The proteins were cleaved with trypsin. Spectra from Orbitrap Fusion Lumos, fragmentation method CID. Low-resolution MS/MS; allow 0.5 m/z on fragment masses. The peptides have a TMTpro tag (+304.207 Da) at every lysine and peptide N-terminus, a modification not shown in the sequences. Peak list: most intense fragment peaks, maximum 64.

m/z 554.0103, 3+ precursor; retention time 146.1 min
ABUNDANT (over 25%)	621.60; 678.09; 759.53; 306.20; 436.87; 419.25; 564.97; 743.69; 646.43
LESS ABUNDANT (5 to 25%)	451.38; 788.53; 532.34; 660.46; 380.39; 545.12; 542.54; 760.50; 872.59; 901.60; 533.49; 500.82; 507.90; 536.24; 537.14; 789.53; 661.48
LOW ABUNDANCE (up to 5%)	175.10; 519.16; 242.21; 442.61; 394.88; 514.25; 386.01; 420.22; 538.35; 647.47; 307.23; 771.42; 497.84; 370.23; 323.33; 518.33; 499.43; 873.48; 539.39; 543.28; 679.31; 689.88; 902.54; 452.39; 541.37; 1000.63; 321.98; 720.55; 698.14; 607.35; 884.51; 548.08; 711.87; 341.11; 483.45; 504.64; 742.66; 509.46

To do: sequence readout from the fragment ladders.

The precursor m/z of 554.0103 at charge 3+ translates to a neutral mass of 1659.009 Da.

For the y series, read from the C-terminus and start from water plus a proton (19.018):
y1 175.10: +156.08 = R
y2 306.20: +131.10 = M
y3 419.25: +113.05 = L/I
y4 532.34: +113.09 = L/I
y5 660.46: +128.12 = Q
y6 788.53: +128.07 = Q
y7 901.60: +113.07 = L/I
Subtract the last y ion from the whole peptide (MH+): 758.42 = a stretch that the mass alone does not identify

b ions, from the N-terminus, starting at a proton (1.007):
b 646.43: +645.42 = a stretch that the mass alone does not identify
b 759.53: +113.10 = L/I
b 872.59: +113.06 = L/I
b 1000.63: +128.04 = Q

Result: [645.42 Da]LLQQLLMR, incomplete where a mass is shown. L is written for L/I.

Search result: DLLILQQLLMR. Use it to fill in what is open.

645.42 = [+304.2071]-DLL (calculated 645.402)
The whole peptide comes to 1659.008 Da, against 1659.009 measured.

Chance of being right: 0.99
Annotated peaks: {"b8(2+)": 621.60, "b9(2+)": 678.09, "b4": 759.53, "y2": 306.20, "b5(2+)": 436.87, "y3": 419.25, "b10(2+)": 743.69, "b3": 646.43, "y7(2+)": 451.38, "y6": 788.53, "y4": 532.34, "y5": 660.46, "b4(2+)": 380.39, "b4+i": 760.50, "b5": 872.59, "y7": 901.60, "b6(2+)": 500.82, "y8(2+)": 507.90, "y6+i": 789.53, "y5+i": 661.48, "y1": 175.10, "y6(2+)": 394.88, "b3+i": 647.47, "b5+i": 873.48, "y7+i": 902.54, "b6": 1000.63}